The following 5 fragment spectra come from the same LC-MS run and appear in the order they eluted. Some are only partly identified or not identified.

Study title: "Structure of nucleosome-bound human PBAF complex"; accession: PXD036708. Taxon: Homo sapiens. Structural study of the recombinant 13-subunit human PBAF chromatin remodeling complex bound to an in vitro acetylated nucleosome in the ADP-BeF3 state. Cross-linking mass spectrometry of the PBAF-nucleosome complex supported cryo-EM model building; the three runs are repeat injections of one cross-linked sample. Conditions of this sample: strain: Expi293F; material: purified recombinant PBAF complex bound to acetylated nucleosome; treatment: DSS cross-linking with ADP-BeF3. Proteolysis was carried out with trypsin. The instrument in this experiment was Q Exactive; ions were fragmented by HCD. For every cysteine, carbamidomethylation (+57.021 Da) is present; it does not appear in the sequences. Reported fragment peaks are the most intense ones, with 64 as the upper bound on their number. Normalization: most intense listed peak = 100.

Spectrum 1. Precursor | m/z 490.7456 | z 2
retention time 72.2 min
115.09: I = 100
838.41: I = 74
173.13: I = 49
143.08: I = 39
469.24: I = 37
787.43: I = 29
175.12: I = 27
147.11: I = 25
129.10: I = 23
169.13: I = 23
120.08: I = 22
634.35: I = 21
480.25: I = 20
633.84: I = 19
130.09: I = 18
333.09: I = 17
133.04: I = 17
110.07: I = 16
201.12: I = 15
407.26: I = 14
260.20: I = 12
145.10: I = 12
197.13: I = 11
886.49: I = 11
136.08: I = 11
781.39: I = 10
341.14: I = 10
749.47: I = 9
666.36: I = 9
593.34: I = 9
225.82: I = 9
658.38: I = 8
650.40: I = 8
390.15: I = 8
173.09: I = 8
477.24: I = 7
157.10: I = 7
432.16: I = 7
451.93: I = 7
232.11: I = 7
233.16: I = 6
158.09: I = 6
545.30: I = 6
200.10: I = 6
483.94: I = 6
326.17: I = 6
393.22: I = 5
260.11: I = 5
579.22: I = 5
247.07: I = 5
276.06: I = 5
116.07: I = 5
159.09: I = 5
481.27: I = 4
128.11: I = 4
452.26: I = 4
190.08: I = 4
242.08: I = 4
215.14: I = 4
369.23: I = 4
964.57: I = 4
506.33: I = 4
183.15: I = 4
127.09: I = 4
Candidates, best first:
  [Carbamyl]-VGDCVFIK (confidence 85%)
Modifications: carbamylation on the N-terminus | Formula: C43H69N11O13S | Protein: Protein polybromo-1 (PBRM1, Q86U86) | Species: Homo sapiens
Peak labels:
115.09: I = 100 a1
838.41: I = 74 y7
173.13: I = 49 ?
143.08: I = 39 b1
469.24: I = 37 ?
787.43: I = 29 ?
175.12: I = 27 ?
147.11: I = 25 y1
129.10: I = 23 y1-H2O
169.13: I = 23 ?
120.08: I = 22 imm. F
634.35: I = 21 ?
480.25: I = 20 ?
633.84: I = 19 ?
130.09: I = 18 y1-NH3
333.09: I = 17 GDC internal
133.04: I = 17 imm. C(cam)
110.07: I = 16 ?
201.12: I = 15 ?
407.26: I = 14 y3
260.20: I = 12 y2
145.10: I = 12 ?
197.13: I = 11 ?
886.49: I = 11 ?
136.08: I = 11 ?
781.39: I = 10 y6
341.14: I = 10 ?
749.47: I = 9 ?
666.36: I = 9 y5
593.34: I = 9 ?
225.82: I = 9 ?
658.38: I = 8 ?
650.40: I = 8 ?
390.15: I = 8 ?
173.09: I = 8 ?
477.24: I = 7 ?
157.10: I = 7 ?
432.16: I = 7 GDCV internal
451.93: I = 7 ?
232.11: I = 7 ?
233.16: I = 6 ?
158.09: I = 6 ?
545.30: I = 6 ?
200.10: I = 6 b2
483.94: I = 6 ?
326.17: I = 6 ?
393.22: I = 5 ?
260.11: I = 5 ?
579.22: I = 5 ?
247.07: I = 5 ?
276.06: I = 5 ?
116.07: I = 5 ?
159.09: I = 5 ?
481.27: I = 4 ?
128.11: I = 4 ?
452.26: I = 4 ?
190.08: I = 4 ?
242.08: I = 4 ?
215.14: I = 4 ?
369.23: I = 4 ?
964.57: I = 4 ?
506.33: I = 4 y4
183.15: I = 4 ?
127.09: I = 4 ?

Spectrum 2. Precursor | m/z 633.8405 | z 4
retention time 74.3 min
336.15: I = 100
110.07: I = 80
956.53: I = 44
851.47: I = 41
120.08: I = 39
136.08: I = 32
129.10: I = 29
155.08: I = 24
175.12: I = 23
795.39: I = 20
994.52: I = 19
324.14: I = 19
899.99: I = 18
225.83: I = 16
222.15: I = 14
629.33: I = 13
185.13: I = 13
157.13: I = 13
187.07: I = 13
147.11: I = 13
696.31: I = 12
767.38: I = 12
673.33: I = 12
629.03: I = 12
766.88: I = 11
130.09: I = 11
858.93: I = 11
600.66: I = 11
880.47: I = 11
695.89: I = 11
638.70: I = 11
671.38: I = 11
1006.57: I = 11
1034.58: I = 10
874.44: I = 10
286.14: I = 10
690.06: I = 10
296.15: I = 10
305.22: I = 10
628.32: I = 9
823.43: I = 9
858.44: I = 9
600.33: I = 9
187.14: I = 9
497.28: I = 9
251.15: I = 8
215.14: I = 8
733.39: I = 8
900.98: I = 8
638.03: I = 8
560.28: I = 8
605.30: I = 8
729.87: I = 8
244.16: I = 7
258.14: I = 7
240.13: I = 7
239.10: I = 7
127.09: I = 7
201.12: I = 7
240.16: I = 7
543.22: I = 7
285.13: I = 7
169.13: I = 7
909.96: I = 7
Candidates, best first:
  RKPDGTTTLGLLHPVDPIVGEPGY (confidence 90%)
Modifications: none | Formula: C114H182N30O35 | Protein: Bromodomain-containing protein 7 (BRD7, Q9NPI1) | Species: Homo sapiens
Peak labels:
336.15: I = 100 y3
110.07: I = 80 imm. H
956.53: I = 44 b18 2+
851.47: I = 41 b16 2+
120.08: I = 39 ?
136.08: I = 32 imm. Y
129.10: I = 29 ?
155.08: I = 24 ?
175.12: I = 23 ?
795.39: I = 20 ?
994.52: I = 19 ?
324.14: I = 19 ?
899.99: I = 18 b17 2+
225.83: I = 16 ?
222.15: I = 14 ?
629.33: I = 13 precursor-H2O 4+
185.13: I = 13 ?
157.13: I = 13 ?
187.07: I = 13 ?
147.11: I = 13 ?
696.31: I = 12 ?
767.38: I = 12 ?
673.33: I = 12 ?
629.03: I = 12 ?
766.88: I = 11 ?
130.09: I = 11 ?
858.93: I = 11 ?
600.66: I = 11 b17 3+ iso1
880.47: I = 11 ?
695.89: I = 11 b13 2+
638.70: I = 11 ?
671.38: I = 11 ?
1006.57: I = 11 ?
1034.58: I = 10 b20 2+
874.44: I = 10 ?
286.14: I = 10 VGE internal
690.06: I = 10 b20 3+
296.15: I = 10 ?
305.22: I = 10 ?
628.32: I = 9 ?
823.43: I = 9 ?
858.44: I = 9 ?
600.33: I = 9 b17 3+
187.14: I = 9 ?
497.28: I = 9 b4
251.15: I = 8 ?
215.14: I = 8 ?
733.39: I = 8 ?
900.98: I = 8 ?
638.03: I = 8 b18 3+
560.28: I = 8 ?
605.30: I = 8 ?
729.87: I = 8 ?
244.16: I = 7 ?
258.14: I = 7 ?
240.13: I = 7 ?
239.10: I = 7 y2
127.09: I = 7 ?
201.12: I = 7 ?
240.16: I = 7 ?
543.22: I = 7 ?
285.13: I = 7 ?
169.13: I = 7 ?
909.96: I = 7 ?

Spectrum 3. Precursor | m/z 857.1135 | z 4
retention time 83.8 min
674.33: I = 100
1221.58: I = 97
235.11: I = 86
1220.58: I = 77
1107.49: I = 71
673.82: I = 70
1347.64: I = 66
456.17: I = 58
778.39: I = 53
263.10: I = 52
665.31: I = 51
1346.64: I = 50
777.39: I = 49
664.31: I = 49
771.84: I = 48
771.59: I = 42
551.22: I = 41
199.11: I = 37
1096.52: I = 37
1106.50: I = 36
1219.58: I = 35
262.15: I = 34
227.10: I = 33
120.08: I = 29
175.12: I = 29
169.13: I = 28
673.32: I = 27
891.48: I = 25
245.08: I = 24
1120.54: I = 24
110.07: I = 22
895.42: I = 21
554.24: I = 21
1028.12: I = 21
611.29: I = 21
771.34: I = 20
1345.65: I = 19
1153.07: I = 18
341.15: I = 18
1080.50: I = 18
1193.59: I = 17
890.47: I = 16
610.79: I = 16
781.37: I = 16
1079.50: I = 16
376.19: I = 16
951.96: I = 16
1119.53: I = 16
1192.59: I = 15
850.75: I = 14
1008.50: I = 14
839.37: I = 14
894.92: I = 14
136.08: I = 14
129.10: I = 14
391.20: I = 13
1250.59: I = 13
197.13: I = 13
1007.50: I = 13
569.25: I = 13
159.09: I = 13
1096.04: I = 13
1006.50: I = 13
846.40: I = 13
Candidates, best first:
  EDVPVEMSN[Deamidated]GEPGCHYFEQLHYNDMWLK (confidence 55%)
Peak labels:
674.33: I = 100 y10 2+
1221.58: I = 97 ?
235.11: I = 86 ?
1220.58: I = 77 ?
1107.49: I = 71 ?
673.82: I = 70 ?
1347.64: I = 66 y10
456.17: I = 58 ?
778.39: I = 53 ?
263.10: I = 52 ?
665.31: I = 51 y10-H2O 2+
1346.64: I = 50 ?
777.39: I = 49 ?
664.31: I = 49 ?
771.84: I = 48 ?
771.59: I = 42 ?
551.22: I = 41 ?
199.11: I = 37 ?
1096.52: I = 37 ?
1106.50: I = 36 y8
1219.58: I = 35 y9
262.15: I = 34 ?
227.10: I = 33 ?
120.08: I = 29 imm. F
175.12: I = 29 ?
169.13: I = 28 ?
673.32: I = 27 ?
891.48: I = 25 ?
245.08: I = 24 b2
1120.54: I = 24 ?
110.07: I = 22 imm. H
895.42: I = 21 ?
554.24: I = 21 ?
1028.12: I = 21 y25 3+
611.29: I = 21 ?
771.34: I = 20 ?
1345.65: I = 19 ?
1153.07: I = 18 ?
341.15: I = 18 ?
1080.50: I = 18 ?
1193.59: I = 17 ?
890.47: I = 16 ?
610.79: I = 16 ?
781.37: I = 16 ?
1079.50: I = 16 ?
376.19: I = 16 ?
951.96: I = 16 ?
1119.53: I = 16 ?
1192.59: I = 15 ?
850.75: I = 14 ?
1008.50: I = 14 ?
839.37: I = 14 ?
894.92: I = 14 ?
136.08: I = 14 imm. Y
129.10: I = 14 y1-H2O
391.20: I = 13 ?
1250.59: I = 13 ?
197.13: I = 13 ?
1007.50: I = 13 ?
569.25: I = 13 ?
159.09: I = 13 imm. W
1096.04: I = 13 ?
1006.50: I = 13 ?
846.40: I = 13 ?

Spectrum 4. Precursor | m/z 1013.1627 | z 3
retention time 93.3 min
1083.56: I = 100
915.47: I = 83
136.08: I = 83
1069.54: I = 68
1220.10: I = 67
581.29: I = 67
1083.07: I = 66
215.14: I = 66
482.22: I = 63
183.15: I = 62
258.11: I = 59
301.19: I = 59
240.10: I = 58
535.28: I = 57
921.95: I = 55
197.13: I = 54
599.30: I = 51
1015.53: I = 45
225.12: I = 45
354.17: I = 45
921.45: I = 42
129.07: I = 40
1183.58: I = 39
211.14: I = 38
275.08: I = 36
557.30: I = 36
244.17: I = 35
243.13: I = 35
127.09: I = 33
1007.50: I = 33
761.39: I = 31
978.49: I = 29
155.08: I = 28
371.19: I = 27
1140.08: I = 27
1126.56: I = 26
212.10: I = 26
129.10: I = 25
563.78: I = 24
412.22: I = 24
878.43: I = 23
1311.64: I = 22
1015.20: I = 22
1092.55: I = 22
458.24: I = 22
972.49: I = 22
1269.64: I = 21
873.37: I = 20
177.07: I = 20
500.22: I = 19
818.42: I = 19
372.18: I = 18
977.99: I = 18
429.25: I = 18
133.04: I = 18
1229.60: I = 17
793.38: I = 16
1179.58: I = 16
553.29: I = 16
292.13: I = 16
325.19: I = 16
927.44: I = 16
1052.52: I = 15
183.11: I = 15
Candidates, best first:
  ELEQVCNPIIS[Dehydrated]GLYQGAGGPGPGGFGAQGPK (confidence 80%)
Peak labels:
1083.56: I = 100 ?
915.47: I = 83 y10
136.08: I = 83 imm. Y
1069.54: I = 68 y12
1220.10: I = 67 y26 2+
581.29: I = 67 b5-H2O
1083.07: I = 66 y24 2+
215.14: I = 66 a2
482.22: I = 63 b4-H2O
183.15: I = 62 PI-CO internal
258.11: I = 59 EQ internal
301.19: I = 59 y3
240.10: I = 58 EQ-H2O internal
535.28: I = 57 y12 2+
921.95: I = 55 y21 2+ iso1
197.13: I = 54 ?
599.30: I = 51 b5
1015.53: I = 45 ?
225.12: I = 45 b2-H2O
354.17: I = 45 b3-H2O
921.45: I = 42 y21 2+
129.07: I = 40 GA internal
1183.58: I = 39 y14
211.14: I = 38 PI internal
275.08: I = 36 CN internal
557.30: I = 36 y6
244.17: I = 35 y2
243.13: I = 35 b2
127.09: I = 33 GP-CO internal
1007.50: I = 33 precursor-NH3 3+
761.39: I = 31 y8
978.49: I = 29 y22 2+ iso1
155.08: I = 28 GP internal
371.19: I = 27 LEQ internal
1140.08: I = 27 y25 2+
1126.56: I = 26 y13
212.10: I = 26 NP internal
129.10: I = 25 y1-H2O
563.78: I = 24 y13 2+
412.22: I = 24 y4-NH3
878.43: I = 23 y20-NH3 2+
1311.64: I = 22 y16
1015.20: I = 22 ?
1092.55: I = 22 ?
458.24: I = 22 y10 2+
972.49: I = 22 y11
1269.64: I = 21 y27 2+
873.37: I = 20 ?
177.07: I = 20 ?
500.22: I = 19 ?
818.42: I = 19 y9
372.18: I = 18 b3
977.99: I = 18 y22 2+
429.25: I = 18 y4
133.04: I = 18 imm. C(cam)
1229.60: I = 17 ?
793.38: I = 16 y18-NH3 2+
1179.58: I = 16 ?
553.29: I = 16 ?
292.13: I = 16 YQ internal
325.19: I = 16 NPI internal
927.44: I = 16 ?
1052.52: I = 15 y12-NH3
183.11: I = 15 IS[Dehydrated] internal

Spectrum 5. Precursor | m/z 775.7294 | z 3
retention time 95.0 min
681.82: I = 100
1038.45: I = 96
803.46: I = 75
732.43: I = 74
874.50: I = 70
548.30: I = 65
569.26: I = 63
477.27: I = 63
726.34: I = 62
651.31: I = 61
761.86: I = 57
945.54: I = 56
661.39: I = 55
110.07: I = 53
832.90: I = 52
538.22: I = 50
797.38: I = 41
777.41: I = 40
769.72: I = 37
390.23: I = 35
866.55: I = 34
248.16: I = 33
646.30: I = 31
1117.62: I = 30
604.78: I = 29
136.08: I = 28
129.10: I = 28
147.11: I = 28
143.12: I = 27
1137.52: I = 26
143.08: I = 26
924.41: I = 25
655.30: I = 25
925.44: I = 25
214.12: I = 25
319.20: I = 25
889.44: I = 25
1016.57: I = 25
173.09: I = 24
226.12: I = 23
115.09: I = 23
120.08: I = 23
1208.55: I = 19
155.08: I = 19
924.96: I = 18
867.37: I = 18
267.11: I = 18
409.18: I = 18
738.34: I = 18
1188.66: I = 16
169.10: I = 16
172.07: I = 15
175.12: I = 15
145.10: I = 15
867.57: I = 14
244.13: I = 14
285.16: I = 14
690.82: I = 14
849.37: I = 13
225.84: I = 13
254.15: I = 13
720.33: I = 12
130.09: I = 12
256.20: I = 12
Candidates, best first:
  [Carbamyl]-VEHEISEGNVATAAAAALASAATK (confidence 45%)
Peak labels:
681.82: I = 100 b13-H2O 2+
1038.45: I = 96 b9
803.46: I = 75 y9
732.43: I = 74 y8
874.50: I = 70 y10
548.30: I = 65 y6
569.26: I = 63 b10 2+
477.27: I = 63 y5
726.34: I = 62 b14 2+
651.31: I = 61 b5
761.86: I = 57 b15 2+
945.54: I = 56 y11
661.39: I = 55 y7
110.07: I = 53 imm. H
832.90: I = 52 b17 2+
538.22: I = 50 b4
797.38: I = 41 b16 2+
777.41: I = 40 ?
769.72: I = 37 precursor-H2O 3+
390.23: I = 35 y4
866.55: I = 34 ?
248.16: I = 33 y2
646.30: I = 31 b12-H2O 2+
1117.62: I = 30 y13
604.78: I = 29 b11 2+
136.08: I = 28 ?
129.10: I = 28 y1-H2O
147.11: I = 28 y1
143.12: I = 27 ?
1137.52: I = 26 b10
143.08: I = 26 b1
924.41: I = 25 b8
655.30: I = 25 b12 2+
925.44: I = 25 ?
214.12: I = 25 NV internal
319.20: I = 25 y3
889.44: I = 25 b18 2+
1016.57: I = 25 y12
173.09: I = 24 AT internal
226.12: I = 23 ?
115.09: I = 23 a1
120.08: I = 23 ?
1208.55: I = 19 b11
155.08: I = 19 AT-H2O internal
924.96: I = 18 b19 2+
867.37: I = 18 ?
267.11: I = 18 EH internal
409.18: I = 18 b3
738.34: I = 18 b6
1188.66: I = 16 y14
169.10: I = 16 ?
172.07: I = 15 GN internal
175.12: I = 15 ?
145.10: I = 15 AT-CO internal
867.57: I = 14 ?
244.13: I = 14 a2
285.16: I = 14 NVA internal
690.82: I = 14 b13 2+
849.37: I = 13 b7-H2O
225.84: I = 13 ?
254.15: I = 13 ?
720.33: I = 12 b6-H2O
130.09: I = 12 y1-NH3
256.20: I = 12 ?